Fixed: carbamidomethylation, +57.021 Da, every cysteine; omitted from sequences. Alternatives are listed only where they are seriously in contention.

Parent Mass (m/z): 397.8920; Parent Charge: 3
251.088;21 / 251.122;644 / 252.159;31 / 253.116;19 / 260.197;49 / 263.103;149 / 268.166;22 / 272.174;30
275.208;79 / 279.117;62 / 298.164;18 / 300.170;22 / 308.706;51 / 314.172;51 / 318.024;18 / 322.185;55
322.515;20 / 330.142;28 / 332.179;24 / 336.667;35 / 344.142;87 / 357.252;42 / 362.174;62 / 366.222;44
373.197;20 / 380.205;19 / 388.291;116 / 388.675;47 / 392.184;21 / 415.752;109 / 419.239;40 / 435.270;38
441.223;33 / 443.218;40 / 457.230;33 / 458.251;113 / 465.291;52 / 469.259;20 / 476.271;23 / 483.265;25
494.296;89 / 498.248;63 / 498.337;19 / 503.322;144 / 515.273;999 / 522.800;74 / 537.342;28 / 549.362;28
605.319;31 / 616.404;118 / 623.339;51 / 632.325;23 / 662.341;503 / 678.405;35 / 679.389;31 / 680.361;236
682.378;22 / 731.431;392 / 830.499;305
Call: FDVVDLDLKK
How sure: confident
Modifications: none
Molecular formula: C55H90N12O17
Calculated monoisotopic mass: 1190.6547 Da
Precursor error: -0.4 ppm
Matched intensity: 32%
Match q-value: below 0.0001
Peak labels: 731.431 is y6 | 830.499 is y7 | 263.103 is b2 | 503.322 is y4 | 616.404 is y5 | 388.291 is y3 | 415.752 is y7²⁺ | 275.208 is y2 | 522.800 is y9²⁺ | 362.174 is b3 | 465.291 is y8²⁺ | 308.706 is y5²⁺ | 314.172 is internal-DVV | 366.222 is y6²⁺ | 457.230 is internal-DLDL | 252.159 is y4²⁺

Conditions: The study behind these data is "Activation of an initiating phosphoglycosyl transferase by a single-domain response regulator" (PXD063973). The sample was obtained from Myxococcus xanthus DK 1622. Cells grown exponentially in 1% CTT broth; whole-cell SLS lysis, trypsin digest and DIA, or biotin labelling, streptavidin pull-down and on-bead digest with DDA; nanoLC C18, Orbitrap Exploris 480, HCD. Sample details: strain: DK1622 background; material: cells. Digested with trypsin. Acquisition: HCD on Orbitrap Exploris 480.